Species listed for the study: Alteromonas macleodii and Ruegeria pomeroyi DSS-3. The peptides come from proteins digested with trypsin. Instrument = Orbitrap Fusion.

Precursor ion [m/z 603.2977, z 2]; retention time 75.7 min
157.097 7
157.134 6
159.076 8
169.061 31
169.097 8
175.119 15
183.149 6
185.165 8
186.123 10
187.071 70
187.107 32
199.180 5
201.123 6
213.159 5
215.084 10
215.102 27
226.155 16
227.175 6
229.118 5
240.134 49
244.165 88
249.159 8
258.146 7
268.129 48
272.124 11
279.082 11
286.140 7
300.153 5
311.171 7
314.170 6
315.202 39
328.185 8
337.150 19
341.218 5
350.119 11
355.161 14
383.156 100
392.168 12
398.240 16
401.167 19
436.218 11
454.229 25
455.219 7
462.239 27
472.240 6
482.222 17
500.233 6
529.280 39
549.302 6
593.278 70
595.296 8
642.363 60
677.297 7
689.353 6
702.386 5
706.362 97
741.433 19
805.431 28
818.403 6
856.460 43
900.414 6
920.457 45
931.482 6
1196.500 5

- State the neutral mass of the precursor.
  Multiplying (m/z − 1.00728) by 2 gives a neutral mass of 1204.581 Da.

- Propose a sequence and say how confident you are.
  EGVDVIMM[+15.9949]APK
Confidence in the match: confident, 98%

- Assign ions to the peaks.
  internal GV = 157.097, a2 = 159.076, b2-H2O = 169.061, internal AP = 169.097, internal VI-CO = 185.165, b2 = 187.071, internal VD-CO = 187.107, internal VI = 213.159, internal VD = 215.102, y2-H2O = 226.155, y2 = 244.165, a3 = 258.146, b3-H2O = 268.129, internal GVD = 272.124, internal MM[+15.9949] = 279.082, b3 = 286.140, internal VDV = 314.170, y3 = 315.202, internal DVI = 328.185, internal MM[+15.9949]A = 350.119, b4-H2O = 383.156, internal IMM[+15.9949] = 392.168, y4-CH4SO = 398.240, b4 = 401.167, y4 = 462.239, a5 = 472.240, b5-H2O = 482.222, b5 = 500.233, y5-CH4SO = 529.280, y5 = 593.278, y6-CH4SO = 642.363, y6 = 706.362, y7-CH4SO = 741.433, y7 = 805.431, y8-CH4SO = 856.460, y8 = 920.457